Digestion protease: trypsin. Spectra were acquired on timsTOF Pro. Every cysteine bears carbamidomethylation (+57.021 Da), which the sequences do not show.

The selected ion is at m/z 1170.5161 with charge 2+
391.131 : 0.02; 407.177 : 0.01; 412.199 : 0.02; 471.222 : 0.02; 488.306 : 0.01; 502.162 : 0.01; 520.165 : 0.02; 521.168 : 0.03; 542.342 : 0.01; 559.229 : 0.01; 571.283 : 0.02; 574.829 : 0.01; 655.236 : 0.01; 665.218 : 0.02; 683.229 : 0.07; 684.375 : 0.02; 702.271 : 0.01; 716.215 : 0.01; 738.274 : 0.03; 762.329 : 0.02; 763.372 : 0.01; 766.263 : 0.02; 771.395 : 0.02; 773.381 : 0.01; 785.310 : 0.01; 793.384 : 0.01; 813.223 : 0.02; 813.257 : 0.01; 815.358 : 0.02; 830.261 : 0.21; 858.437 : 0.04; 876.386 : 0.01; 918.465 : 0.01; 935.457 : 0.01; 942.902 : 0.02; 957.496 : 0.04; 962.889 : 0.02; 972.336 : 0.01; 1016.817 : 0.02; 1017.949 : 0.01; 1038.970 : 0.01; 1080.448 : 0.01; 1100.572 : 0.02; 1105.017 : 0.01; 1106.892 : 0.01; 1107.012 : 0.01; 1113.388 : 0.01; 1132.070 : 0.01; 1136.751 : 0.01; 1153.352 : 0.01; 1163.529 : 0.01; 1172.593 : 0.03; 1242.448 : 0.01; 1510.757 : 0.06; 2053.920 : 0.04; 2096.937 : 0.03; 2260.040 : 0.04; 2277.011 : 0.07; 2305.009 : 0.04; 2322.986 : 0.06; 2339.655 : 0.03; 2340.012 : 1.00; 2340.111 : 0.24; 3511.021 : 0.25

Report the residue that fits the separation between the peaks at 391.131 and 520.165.
It works out to 129.034, which fits glutamate (E) (residue mass 129.043).

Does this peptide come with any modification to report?
Yes. What should be reported: oxidation on M3 and oxidation on M6.

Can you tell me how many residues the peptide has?
19 residues long.

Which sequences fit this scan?
NEM[+15.9949]EYM[+15.9949]PWQAAVSSLNYFK
Posterior probability: 0.99

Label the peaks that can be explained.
{"571.28": "y4", "684.38": "y5", "771.40": "y6", "858.44": "y7", "957.50": "y8", "1510.76": "y13", "2096.94": "y17", "391.13": "b3", "520.17": "b4", "683.23": "b5", "830.26": "b6", "1113.39": "b8", "502.16": "b4-H2O", "665.22": "b5-H2O", "766.26": "b6-CH4SO", "813.22": "b6-NH3", "655.24": "a5", "2340.01": "parent", "559.23": "M[+15.9949]PWQ internal"}